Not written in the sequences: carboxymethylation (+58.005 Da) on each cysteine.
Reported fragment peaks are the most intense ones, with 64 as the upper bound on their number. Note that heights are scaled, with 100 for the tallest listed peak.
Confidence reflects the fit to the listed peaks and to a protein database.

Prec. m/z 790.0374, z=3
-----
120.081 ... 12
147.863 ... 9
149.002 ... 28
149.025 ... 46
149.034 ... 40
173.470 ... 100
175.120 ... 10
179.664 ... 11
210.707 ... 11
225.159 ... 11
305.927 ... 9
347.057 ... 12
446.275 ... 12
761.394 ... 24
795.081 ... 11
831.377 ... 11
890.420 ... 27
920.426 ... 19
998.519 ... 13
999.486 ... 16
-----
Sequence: LAYTDDLGAVGGACLEDEASALR
How sure: 0.60
Matched peaks:
-----
120.081 ... 12 (?)
147.863 ... 9 (?)
149.002 ... 28 (?)
149.025 ... 46 (?)
149.034 ... 40 (?)
173.470 ... 100 (?)
175.120 ... 10 (y1)
179.664 ... 11 (?)
210.707 ... 11 (?)
225.159 ... 11 (?)
305.927 ... 9 (?)
347.057 ... 12 (?)
446.275 ... 12 (y4)
761.394 ... 24 (?)
795.081 ... 11 (?)
831.377 ... 11 (b8-H2O)
890.420 ... 27 (y8)
920.426 ... 19 (b9)
998.519 ... 13 (?)
999.486 ... 16 (?)
-----

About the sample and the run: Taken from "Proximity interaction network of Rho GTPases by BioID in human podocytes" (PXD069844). The sample comes from Homo sapiens. The proteins were cleaved with trypsin. Data acquired on Orbitrap Fusion.